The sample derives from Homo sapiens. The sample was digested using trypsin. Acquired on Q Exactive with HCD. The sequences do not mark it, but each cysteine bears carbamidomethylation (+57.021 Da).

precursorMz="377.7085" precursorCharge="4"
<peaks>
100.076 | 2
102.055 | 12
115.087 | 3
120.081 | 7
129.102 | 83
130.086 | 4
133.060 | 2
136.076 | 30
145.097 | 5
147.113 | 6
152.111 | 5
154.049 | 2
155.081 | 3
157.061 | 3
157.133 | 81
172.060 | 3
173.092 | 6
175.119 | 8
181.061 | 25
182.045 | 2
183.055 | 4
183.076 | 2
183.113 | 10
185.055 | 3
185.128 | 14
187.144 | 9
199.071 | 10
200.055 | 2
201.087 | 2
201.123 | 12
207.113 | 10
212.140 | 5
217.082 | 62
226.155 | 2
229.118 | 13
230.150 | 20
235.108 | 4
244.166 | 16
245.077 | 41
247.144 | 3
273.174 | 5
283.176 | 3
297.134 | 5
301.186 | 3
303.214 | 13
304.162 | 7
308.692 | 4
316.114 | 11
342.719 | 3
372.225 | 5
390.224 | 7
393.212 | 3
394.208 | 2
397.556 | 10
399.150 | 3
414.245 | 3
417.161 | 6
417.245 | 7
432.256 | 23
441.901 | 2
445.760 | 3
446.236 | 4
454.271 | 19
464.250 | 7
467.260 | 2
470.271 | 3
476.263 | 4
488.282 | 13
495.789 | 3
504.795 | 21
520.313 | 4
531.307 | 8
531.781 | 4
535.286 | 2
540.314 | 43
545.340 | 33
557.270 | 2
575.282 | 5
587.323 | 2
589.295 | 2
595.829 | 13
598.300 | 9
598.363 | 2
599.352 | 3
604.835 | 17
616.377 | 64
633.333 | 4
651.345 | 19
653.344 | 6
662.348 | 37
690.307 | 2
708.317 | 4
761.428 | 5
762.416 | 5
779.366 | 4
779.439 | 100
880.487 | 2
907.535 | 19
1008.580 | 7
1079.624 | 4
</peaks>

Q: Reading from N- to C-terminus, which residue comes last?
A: K (lysine).

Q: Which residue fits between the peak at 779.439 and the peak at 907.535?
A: gap=128.096; residue=lysine (K); residue mass=128.095

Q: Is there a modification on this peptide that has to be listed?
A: No reportable modification.

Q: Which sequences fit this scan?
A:
1. ALDEATKYALERK | 0.99

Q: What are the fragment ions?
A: 102.06 = imm. E | 129.10 = y1-H2O | 130.09 = y1-NH3 | 136.08 = imm. Y | 145.10 = int. AT-CO | 147.11 = y1 | 152.11 = y2++ | 155.08 = int. AT-H2O | 157.13 = a2 | 173.09 = int. AT | 183.08 = int. EA-H2O | 185.13 = b2 | 201.09 = int. EA | 201.12 = int. LD-CO | 207.11 = int. YA-CO | 212.14 = int. TK-H2O | 217.08 = int. DE-CO | 229.12 = int. LD | 230.15 = int. TK | 235.11 = int. YA | 245.08 = int. DE | 273.17 = y4++ | 283.18 = int. ATK-H2O | 301.19 = int. ATK | 303.21 = y2 | 308.69 = y5++ | 316.11 = int. DEA | 390.22 = y6++ | 393.21 = int. TKY | 414.25 = y3-H2O | 417.16 = int. DEAT | 432.26 = y3 | 441.90 = y11+++ | 445.76 = y7-NH3++ | 454.27 = y7++ | 464.25 = int. ATKY | 470.27 = int. ALER | 495.79 = y8-H2O++ | 504.80 = y8++ | 531.31 = y9-H2O++ | 540.31 = y9++ | 545.34 = y4 | 595.83 = y10-H2O++ | 598.36 = y5-H2O | 599.35 = y5-NH3 | 604.84 = y10++ | 616.38 = y5 | 653.34 = y11-H2O++ | 662.35 = y11++ | 761.43 = y6-H2O | 762.42 = y6-NH3 | 779.44 = y6 | 907.54 = y7 | 1008.58 = y8 | 1079.62 = y9

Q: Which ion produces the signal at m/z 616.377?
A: m/z 616.377: y5, the last 5 residues (ALERK), charge 1+.

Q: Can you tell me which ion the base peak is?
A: m/z 779.439 is labelled y6, which refers to the last 6 residues (YALERK), charge 1+.

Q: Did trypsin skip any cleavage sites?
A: 2 left uncut: after K7 and R12.

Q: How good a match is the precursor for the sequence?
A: The mass error is +0.5 ppm, as the calculated m/z is 377.7083.